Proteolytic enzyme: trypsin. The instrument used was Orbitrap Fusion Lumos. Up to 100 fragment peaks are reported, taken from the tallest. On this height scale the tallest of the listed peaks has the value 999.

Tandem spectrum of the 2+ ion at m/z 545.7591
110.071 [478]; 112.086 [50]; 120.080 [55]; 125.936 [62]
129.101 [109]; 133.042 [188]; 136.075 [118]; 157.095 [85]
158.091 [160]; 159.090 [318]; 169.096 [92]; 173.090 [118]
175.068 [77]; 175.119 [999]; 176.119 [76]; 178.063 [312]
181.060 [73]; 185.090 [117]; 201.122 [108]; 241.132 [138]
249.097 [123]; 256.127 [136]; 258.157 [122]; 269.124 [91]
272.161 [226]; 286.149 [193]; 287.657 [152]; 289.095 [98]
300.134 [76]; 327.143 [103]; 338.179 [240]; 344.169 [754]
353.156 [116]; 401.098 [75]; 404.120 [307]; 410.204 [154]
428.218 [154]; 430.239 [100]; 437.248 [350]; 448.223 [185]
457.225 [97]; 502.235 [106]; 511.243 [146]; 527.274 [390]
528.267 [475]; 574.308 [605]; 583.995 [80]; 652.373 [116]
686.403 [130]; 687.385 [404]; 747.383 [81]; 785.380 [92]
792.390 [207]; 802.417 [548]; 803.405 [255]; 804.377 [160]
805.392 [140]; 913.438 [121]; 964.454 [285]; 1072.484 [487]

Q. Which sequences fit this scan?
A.
- C[Carbamidomethyl]QDLHVYR (very high, 99%)

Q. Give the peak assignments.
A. 110.071 = H immonium, 112.086 = R-NH3 immonium, 133.042 = a1+, 136.075 = Y immonium, 158.091 = y1-NH3+, 175.119 = y1+, 287.657 = y4++, 289.095 = b2+, 338.179 = y2+, 404.120 = b3+, 437.248 = y3+, 457.225 = y7-NH3++, 574.308 = y4+, 687.385 = y5+, 785.380 = y6-NH3+, 802.417 = y6+, 913.438 = y7-NH3+

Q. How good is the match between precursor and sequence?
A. Computed m/z 545.7586, giving +1.0 ppm error.

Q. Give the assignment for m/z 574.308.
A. m/z 574.308 corresponds to y4+, i.e. the last 4 residues (HVYR), charge 1+.

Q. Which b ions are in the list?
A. b2 and b3.

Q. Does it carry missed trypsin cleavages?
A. Missed sites: 0.